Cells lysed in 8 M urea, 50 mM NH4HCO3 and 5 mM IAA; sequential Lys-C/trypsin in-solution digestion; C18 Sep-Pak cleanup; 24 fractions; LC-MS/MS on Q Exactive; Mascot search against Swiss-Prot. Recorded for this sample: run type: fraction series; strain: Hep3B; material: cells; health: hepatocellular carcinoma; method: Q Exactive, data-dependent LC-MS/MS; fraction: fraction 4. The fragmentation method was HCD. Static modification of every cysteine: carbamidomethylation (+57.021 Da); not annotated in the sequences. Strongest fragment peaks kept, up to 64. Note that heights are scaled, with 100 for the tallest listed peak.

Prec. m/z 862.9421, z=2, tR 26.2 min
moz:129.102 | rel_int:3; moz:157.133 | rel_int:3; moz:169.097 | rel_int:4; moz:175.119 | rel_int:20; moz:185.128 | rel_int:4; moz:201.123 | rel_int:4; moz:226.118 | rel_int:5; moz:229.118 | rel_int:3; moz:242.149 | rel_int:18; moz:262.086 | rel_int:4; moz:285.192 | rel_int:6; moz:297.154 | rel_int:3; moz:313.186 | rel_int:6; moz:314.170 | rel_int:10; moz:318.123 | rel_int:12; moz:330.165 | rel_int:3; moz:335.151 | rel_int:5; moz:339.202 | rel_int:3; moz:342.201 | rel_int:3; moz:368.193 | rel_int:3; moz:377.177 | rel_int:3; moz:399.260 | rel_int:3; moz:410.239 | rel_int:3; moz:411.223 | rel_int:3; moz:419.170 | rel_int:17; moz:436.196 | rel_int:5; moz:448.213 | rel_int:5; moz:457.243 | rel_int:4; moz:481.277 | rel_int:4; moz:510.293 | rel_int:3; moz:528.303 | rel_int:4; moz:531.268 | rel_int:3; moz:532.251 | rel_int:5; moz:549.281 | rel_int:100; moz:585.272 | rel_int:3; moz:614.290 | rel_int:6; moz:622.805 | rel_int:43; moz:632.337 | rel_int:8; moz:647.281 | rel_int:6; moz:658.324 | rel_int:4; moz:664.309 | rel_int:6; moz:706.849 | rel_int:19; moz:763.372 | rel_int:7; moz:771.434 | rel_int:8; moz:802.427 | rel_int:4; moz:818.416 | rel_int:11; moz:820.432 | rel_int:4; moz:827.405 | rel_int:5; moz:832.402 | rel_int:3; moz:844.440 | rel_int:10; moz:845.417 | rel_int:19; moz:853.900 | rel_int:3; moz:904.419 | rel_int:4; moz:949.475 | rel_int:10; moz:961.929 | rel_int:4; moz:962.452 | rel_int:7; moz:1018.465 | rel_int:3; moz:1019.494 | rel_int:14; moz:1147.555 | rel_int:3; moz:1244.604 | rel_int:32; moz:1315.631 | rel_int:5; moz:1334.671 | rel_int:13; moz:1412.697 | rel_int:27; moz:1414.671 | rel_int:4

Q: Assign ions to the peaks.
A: [(157.13, "a2"), (169.10, "internal-AP"), (175.12, "y1"), (185.13, "b2"), (226.12, "internal-PQ"), (242.15, "b3"), (285.19, "a4"), (297.15, "internal-APQ"), (313.19, "b4"), (339.20, "internal-LGAP"), (377.18, "y3"), (410.24, "b5"), (448.21, "y4"), (481.28, "b6"), (614.29, "y12-NH3++"), (622.81, "y12++"), (632.34, "y6"), (658.32, "y13++"), (706.85, "y14++"), (818.42, "y17-H2O++"), (1019.49, "y10"), (1147.56, "y11"), (1244.60, "y12"), (1315.63, "y13"), (1412.70, "y14")]

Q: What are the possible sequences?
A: {"ALGAPAPQGCAVALASDR": 0.99}